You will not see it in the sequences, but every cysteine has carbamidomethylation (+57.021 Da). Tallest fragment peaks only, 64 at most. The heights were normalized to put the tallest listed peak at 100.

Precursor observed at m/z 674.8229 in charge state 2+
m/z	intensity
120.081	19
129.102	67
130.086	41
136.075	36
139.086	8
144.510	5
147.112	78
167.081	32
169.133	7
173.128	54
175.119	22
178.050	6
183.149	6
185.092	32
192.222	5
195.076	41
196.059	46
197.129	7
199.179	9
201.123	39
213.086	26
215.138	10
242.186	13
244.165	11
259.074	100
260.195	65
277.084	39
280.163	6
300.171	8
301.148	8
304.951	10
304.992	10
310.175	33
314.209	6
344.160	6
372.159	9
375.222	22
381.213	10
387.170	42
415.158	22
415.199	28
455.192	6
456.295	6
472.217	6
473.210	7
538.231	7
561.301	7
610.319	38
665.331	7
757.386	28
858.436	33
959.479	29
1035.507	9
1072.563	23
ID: EM[+15.9949]LTTFGTAAYK
Conf.: 99%
Mods: oxidation on M2
Monoisotopic mass: 1347.6381 Da
Mass error: -5.0 ppm
Share of listed intensity explained: 51%
Backbone bonds with an ion: 8 of 11
Protein match: E3 ubiquitin-protein ligase UBR2 (Ubr2, Q6WKZ8)
Protein positions: 1303-1314
Neutral mass: 1347.631 Da
Annotated peaks: 120.081 F immonium | 129.102 y1-H2O+ | 130.086 y1-NH3+ | 136.075 Y immonium | 147.112 y1+ | 197.129 internal LT-H2O | 213.086 b2-CH4SO+ | 215.138 internal LT | 259.074 b2-H2O+ | 277.084 b2+ | 301.148 internal GTAA | 310.175 y2+ | 372.159 b3-H2O+ | 381.213 y3+ | 610.319 y6+ | 757.386 y7+ | 858.436 y8+ | 959.479 y9+ | 1072.563 y10+

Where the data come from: Source species: Mus musculus. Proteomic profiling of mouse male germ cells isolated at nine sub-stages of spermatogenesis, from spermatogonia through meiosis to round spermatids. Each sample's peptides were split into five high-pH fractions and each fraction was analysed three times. Sample conditions: material: male germ cells; fraction: fraction 3. Peptides were produced with trypsin as the protease. MS/MS on Q Exactive HF, fragmentation by HCD.